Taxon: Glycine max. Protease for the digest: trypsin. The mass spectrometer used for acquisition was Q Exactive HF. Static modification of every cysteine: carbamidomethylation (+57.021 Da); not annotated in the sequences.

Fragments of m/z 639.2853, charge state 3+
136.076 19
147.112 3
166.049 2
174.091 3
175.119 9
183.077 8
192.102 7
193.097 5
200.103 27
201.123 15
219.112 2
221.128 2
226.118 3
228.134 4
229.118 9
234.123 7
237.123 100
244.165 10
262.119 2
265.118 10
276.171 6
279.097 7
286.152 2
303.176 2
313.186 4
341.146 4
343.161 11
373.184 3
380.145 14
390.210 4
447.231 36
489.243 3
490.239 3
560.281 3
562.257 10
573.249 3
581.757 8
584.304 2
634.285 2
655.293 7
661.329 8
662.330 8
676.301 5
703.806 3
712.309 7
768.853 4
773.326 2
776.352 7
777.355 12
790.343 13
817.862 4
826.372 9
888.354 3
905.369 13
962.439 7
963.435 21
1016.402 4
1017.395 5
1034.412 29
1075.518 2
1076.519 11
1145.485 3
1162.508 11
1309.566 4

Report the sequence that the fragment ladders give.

Charge 3+ and m/z 639.2853 put the neutral mass of the precursor at 1914.834 Da.

y ladder (C-terminus first), start = water + proton (19.018):
y1 175.119: +156.101 = R
y2 303.176: +128.057 = Q
y3 390.210: +87.034 = S
y4 447.231: +57.021 = G
y5 562.257: +115.026 = D
y6 676.301: +114.044 = N
y7 790.343: +114.042 = N
y8 905.369: +115.026 = D
y9 1034.412: +129.043 = E
y10 1162.508: +128.096 = K
y11 1309.566: +147.058 = F
Interval from the last y ion to the full peptide (MH+): 606.28 = a gap that this step does not resolve

Reading from the N-terminal end, the b series starts at a proton (1.007):
b2 265.118: +264.111 = a gap, perhaps T + Y
b3 380.145: +115.027 = D

The complement of y 1309.566 lies 227.14 from b 380.145: a gap, perhaps A + R, or L/I + N, or Q + V

Reading, N- to C-terminus: <gap 264.111>D<gap 227.14>FKEDNNDGSQR (unresolved stretches are given as masses).

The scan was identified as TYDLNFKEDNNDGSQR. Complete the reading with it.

264.111 Da is TY, whose residues add up to 264.111.
227.14 Da is LN, whose residues add up to 227.127.
The peptide's calculated mass is 1914.834 Da.

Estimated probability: 99%
Matched peaks:
175.119  y1
303.176  y2
390.210  y3
447.231  y4
562.257  y5
676.301  y6
790.343  y7
905.369  y8
1034.412  y9
1162.508  y10
581.757  y10^2
1309.566  y11
655.293  y11^2
712.309  y12^2
768.853  y13^2
826.372  y14^2
265.118  b2
380.145  b3
286.152  y2-NH3
373.184  y3-NH3
1016.402  y9-H2O
1017.395  y9-NH3
1145.485  y10-NH3
573.249  y10-NH3^2
703.806  y12-NH3^2
817.862  y14-NH3^2
237.123  a2
201.123  DL-CO internal
228.134  LN internal
229.118  DL internal
234.123  NF-CO internal
262.119  NF internal
276.171  FK internal
279.097  YD internal
343.161  DLN internal
136.076  imm Y